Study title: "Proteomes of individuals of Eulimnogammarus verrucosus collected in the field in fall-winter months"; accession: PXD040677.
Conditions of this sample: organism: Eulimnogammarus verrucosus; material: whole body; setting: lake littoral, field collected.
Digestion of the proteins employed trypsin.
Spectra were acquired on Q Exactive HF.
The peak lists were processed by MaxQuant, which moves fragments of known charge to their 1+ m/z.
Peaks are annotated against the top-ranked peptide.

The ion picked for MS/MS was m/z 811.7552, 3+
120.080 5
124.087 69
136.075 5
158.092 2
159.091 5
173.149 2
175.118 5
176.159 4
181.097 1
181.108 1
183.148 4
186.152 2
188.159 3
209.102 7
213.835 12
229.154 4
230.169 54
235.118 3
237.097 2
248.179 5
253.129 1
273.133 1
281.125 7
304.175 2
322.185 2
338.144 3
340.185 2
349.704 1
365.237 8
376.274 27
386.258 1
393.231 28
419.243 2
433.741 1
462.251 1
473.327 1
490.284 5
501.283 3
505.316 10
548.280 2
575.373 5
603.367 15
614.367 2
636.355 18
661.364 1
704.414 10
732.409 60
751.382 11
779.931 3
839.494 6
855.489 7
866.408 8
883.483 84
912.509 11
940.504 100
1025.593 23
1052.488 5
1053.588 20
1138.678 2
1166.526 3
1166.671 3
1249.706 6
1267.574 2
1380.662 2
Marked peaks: no ion series assigned
Candidate: unknown
Precursor neutral mass: 2432.244 Da